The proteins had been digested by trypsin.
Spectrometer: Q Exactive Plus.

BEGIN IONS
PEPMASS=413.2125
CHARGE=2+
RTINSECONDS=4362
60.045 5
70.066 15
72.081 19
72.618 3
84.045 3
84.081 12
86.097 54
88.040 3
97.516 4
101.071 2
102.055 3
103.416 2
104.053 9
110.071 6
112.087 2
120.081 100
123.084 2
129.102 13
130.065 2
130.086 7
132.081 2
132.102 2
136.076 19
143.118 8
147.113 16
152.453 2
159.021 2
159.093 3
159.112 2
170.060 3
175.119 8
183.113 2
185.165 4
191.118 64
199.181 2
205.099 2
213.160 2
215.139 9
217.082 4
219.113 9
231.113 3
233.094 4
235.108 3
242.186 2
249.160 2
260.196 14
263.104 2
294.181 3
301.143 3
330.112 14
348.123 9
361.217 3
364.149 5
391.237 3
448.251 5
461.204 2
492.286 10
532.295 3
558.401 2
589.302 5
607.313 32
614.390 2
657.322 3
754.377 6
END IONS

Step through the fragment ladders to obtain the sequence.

The precursor ion at m/z 413.2125 carries charge 2+, so its neutral mass is 824.410 Da.

y ladder, read from the C-terminal end, beginning with water plus a proton (19.018):
y1 147.113: +128.095 = K
y2 260.196: +113.083 = L/I
y3 391.237: +131.041 = M
y4 492.286: +101.049 = T
y5 607.313: +115.027 = D
y6 754.377: +147.064 = F
Whole peptide (MH+) minus the last y ion: 71.04 = A

The peptide matched here is AFDTMLK; its mass is calculated as 824.410 Da. Telling L from I takes more than these masses.

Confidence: near certain, 99%
Peak labels: 147.113 is y1; 260.196 is y2; 391.237 is y3; 492.286 is y4; 607.313 is y5; 754.377 is y6; 219.113 is b2; 129.102 is y1-H2O; 130.086 is y1-NH3; 242.186 is y2-H2O; 589.302 is y5-H2O; 191.118 is a2; 205.099 is internal-TM-CO; 217.082 is internal-DT; 233.094 is internal-TM; 235.108 is internal-FD-CO; 263.104 is internal-FD; 330.112 is internal-DTM-H2O; 348.123 is internal-DTM; 364.149 is internal-FDT; 461.204 is internal-DTML; 84.081 is immonium K-NH3; 86.097 is immonium L/I; 88.040 is immonium D; 104.053 is immonium M; 120.081 is immonium F